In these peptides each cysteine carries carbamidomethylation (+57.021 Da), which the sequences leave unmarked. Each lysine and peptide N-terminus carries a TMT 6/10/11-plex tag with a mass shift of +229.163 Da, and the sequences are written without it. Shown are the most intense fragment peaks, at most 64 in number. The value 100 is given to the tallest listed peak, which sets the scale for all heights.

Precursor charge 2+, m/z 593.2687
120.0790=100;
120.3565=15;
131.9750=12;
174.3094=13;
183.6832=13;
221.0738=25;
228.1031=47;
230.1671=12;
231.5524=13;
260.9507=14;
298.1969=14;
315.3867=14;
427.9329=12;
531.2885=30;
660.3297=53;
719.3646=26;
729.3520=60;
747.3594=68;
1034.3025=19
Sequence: EATESFASD (confidence 95%)
Mods: only the fixed ones | Formula: C47[13C]4H77N10[15N]O21 | Theoretical neutral mass: 1184.5400 Da | Mass error: -14.5 ppm | Explained intensity: 60% | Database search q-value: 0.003 | Protein: Pyruvate kinase PKM (Pkm, P52480) | Protein positions: 93-101 | Organism: Mus musculus | Residues whose order the peaks leave open: E1-T3, F6-A7, S8-D9
Ions assigned:
120.0790: imm(F)
221.0738: y2
531.2885: b3
660.3297: b4
729.3520: b5-18
747.3594: b5

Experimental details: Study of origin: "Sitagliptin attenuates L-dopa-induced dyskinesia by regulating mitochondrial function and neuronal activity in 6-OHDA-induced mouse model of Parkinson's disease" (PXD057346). The analysed material came from Mus musculus. Experimental condition: run type: fraction series; material: striatum; mixed conditions: vehicle + L-dopa and sitagliptin + L-dopa; fraction: fraction 03. The protease used was trypsin. The instrument was Orbitrap Exploris 240, and the fragmentation method was HCD.